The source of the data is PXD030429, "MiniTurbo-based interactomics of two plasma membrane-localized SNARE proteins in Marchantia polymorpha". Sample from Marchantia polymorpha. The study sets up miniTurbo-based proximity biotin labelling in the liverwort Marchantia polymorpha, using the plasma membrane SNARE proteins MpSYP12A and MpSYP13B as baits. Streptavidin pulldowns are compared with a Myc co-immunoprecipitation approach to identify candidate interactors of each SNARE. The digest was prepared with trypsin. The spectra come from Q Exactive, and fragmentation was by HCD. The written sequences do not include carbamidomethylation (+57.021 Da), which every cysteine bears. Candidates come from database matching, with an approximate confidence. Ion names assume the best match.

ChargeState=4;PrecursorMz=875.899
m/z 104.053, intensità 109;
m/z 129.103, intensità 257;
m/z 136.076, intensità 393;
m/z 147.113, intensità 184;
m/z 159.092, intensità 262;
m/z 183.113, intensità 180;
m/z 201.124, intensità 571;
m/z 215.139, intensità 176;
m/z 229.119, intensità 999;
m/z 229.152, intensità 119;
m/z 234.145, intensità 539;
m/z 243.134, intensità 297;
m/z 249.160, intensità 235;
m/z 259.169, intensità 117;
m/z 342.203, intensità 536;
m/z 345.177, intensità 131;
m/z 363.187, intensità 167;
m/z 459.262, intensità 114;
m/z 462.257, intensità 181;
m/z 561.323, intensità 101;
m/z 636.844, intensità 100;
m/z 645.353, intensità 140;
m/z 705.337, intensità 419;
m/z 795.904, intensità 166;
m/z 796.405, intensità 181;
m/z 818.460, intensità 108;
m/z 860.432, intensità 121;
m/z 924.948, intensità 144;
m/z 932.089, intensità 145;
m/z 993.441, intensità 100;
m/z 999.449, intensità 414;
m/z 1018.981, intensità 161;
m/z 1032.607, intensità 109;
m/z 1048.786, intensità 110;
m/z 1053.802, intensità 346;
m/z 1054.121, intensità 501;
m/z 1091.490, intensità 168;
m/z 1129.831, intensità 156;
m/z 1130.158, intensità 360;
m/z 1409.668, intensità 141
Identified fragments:
| m/z | ion |
|---|---|
| 104.053 | immonium M |
| 129.103 | y1-H2O |
| 136.076 | immonium Y |
| 147.113 | y1 |
| 159.092 | immonium W |
| 201.124 | a2 |
| 215.139 | internal-TL |
| 229.119 | b2 |
| 234.145 | y2 |
| 243.134 | internal-LE |
| 342.203 | b3 |
| 345.177 | y3-H2O |
| 363.187 | y3 |
| 462.257 | y4 |
| 561.323 | y5 |
| 636.844 | y11-NH3++ |
| 645.353 | y11++ |
| 795.904 | y13++ |
| 796.405 | y13++ isotope |
| 818.460 | y7 |
| 860.432 | y14++ |
| 924.948 | y15++ |
| 932.089 | y23+++ |
| 999.449 | y25+++ |
| 1018.981 | y17++ |
| 1032.607 | y9 |
| 1053.802 | y26+++ |
| 1091.490 | y27+++ |
| 1129.831 | y28+++ |
| 1130.158 | y28+++ isotope |
Rank 1: IDLYSDQRDNEDGMEEWDQETLEKVVESK
Confidence: very high
Modified residues: none; Molecular formula: C147H226N38O59S; Matched intensity: 79%; Backbone bonds with an ion: 17 of 28; Measured neutral mass: 3499.567 Da; Stretches of unproven order: S5-D6, Q7-D12, G13-M14, W17-D18, Q19-E20, T21-L22, E23-K24